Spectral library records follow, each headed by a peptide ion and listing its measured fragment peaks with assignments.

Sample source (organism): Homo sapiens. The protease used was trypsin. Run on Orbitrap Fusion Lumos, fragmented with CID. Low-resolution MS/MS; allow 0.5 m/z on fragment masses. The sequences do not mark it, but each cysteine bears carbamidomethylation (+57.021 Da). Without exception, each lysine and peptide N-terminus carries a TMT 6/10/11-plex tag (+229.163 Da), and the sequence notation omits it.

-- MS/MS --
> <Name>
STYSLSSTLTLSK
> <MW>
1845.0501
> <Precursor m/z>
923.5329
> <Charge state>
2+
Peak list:
  (317.2, 14) b_1
  (376.3, 29) y_1
  (418.2, 18) b_2
  (463.3, 53) y_2
  (464.3, 14) y_2+i
  (553.4, 12) a_3
  (576.3, 26) y_3
  (577.4, 16)
  (581.2, 24) b_3
  (582.3, 14)
  (650.3, 12) b_4-H2O
  (668.3, 39) b_4
  (669.3, 23)
  (677.5, 52) y_4
  (678.5, 33)
  (753.4, 12) a_5
  (763.3, 16)
  (764.3, 11)
  (781.4, 52) b_5
  (782.4, 24) b_5+i
  (790.5, 28) y_5
  (791.5, 26)
  (868.4, 28) b_6
  (869.5, 29)
  (876.0, 53)
  (878.1, 11)
  (891.8, 48)
  (892.6, 23)
  (893.4, 43)
  (900.1, 21)
  (902.1, 65)
  (906.1, 68)
  (909.0, 19)
  (915.0, 100) precursor-H2O^2
  (955.6, 14) b_7
  (956.6, 11)
  (978.6, 33) y_7
  (979.7, 37)
  (1039.4, 21)
  (1056.5, 15) b_8
  (1057.6, 22)
  (1065.7, 58) y_8
  (1066.8, 77)
  (1151.7, 11) b_9-H2O
  (1152.7, 23)
  (1169.7, 18) b_9
  (1170.8, 29)
  (1178.7, 17) y_9
  (1179.7, 20)
  (1265.8, 22) y_10
  (1266.7, 52)
  (1270.7, 18) b_10
  (1271.8, 34)
  (1366.7, 33)
  (1429.9, 21)
  (1471.8, 23)
  (1489.9, 11)
  (1530.9, 26)
  (1617.9, 24)
  (1689.0, 29)
  (1689.9, 47)
  (1690.9, 43)
  (1691.9, 52)
  (1693.0, 29)
Confidence: very high, 99%

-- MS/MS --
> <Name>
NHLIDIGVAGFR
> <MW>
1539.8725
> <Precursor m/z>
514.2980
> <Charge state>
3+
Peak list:
  (227.2, 3)
  (230.2, 4)
  (241.2, 4)
  (283.7, 3)
  (297.6, 27) b_3^2
  (298.3, 3)
  (340.2, 7)
  (354.2, 22) b_4^2
  (354.9, 3)
  (376.2, 4)
  (379.1, 16) y_3
  (380.1, 3) y_3+i
  (403.3, 3)
  (411.8, 100) b_5^2
  (414.6, 2)
  (436.7, 2)
  (450.2, 21) y_4
  (451.3, 3) y_4+i
  (454.3, 23)
  (462.4, 2)
  (468.4, 28) b_6^2
  (471.5, 3)
  (474.3, 2) y_9^2
  (479.8, 5)
  (481.2, 27) b_2
  (482.4, 5) b_2+i
  (487.6, 2)
  (489.3, 3)
  (490.5, 4)
  (496.8, 48) b_7^2
  (498.5, 3)
  (499.7, 4)
  (503.1, 3)
  (505.3, 5)
  (508.3, 5)
  (526.8, 2)
  (532.4, 5)
  (546.4, 15) b_8^2
  (549.3, 14) y_5
  (560.4, 2)
  (572.2, 2)
  (581.9, 18) b_9^2
  (583.2, 2)
  (594.3, 12) b_3
  (595.3, 2) b_3+i
  (600.4, 3)
  (606.3, 52) y_6
  (607.3, 10) y_6+i
  (610.2, 2)
  (618.3, 2)
  (683.5, 3)
  (685.4, 3)
  (692.0, 2)
  (693.3, 2)
  (707.4, 3) b_4
  (719.4, 16) y_7
  (720.5, 2) y_7+i
  (754.5, 3)
  (822.7, 5)
  (834.4, 28) y_8
  (835.4, 9) y_8+i
  (869.5, 3)
  (947.4, 9) y_9
  (948.5, 4) y_9+i
Confidence: very high, 99%

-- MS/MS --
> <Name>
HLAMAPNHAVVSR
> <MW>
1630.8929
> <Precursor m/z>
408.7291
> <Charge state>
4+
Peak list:
  (221.0, 3)
  (230.2, 2)
  (240.8, 8)
  (248.2, 1)
  (262.1, 4) y_2
  (276.3, 15) b_3^2
  (313.2, 2)
  (314.4, 2)
  (315.0, 100)
  (317.7, 3)
  (318.6, 3)
  (319.5, 4)
  (327.6, 1)
  (329.0, 2)
  (331.0, 7)
  (334.7, 2)
  (342.0, 6)
  (350.9, 2)
  (358.7, 5)
  (359.9, 3)
  (361.2, 8) y_3
  (362.3, 10)
  (367.2, 13) b_1
  (368.2, 26) b_8^3 or b_5-H2O^2
  (376.2, 3)
  (377.4, 7)
  (378.2, 3)
  (378.9, 2)
  (382.6, 3)
  (385.8, 5)
  (386.4, 6)
  (387.8, 3)
  (390.8, 2)
  (391.9, 30) y_7^2 or b_9^3
  (394.6, 2)
  (397.0, 3)
  (400.1, 20)
  (403.1, 4)
  (424.5, 4)
  (425.9, 2)
  (431.7, 3)
  (432.4, 2)
  (440.5, 17) y_8^2
  (460.3, 14) y_4
  (461.3, 3) y_4+i
  (467.6, 2)
  (475.9, 8)
  (480.2, 4) b_2
  (481.0, 3)
  (483.0, 7)
  (489.5, 1)
  (531.3, 6) y_5
  (532.7, 6)
  (533.7, 3)
  (535.3, 2)
  (541.6, 32) y_10^2
  (551.4, 4)
  (552.3, 2)
  (568.5, 2)
  (576.8, 5) y_11^2
  (577.6, 2)
  (602.6, 2)
  (641.1, 2)
  (642.3, 1)
Confidence: very high, 99%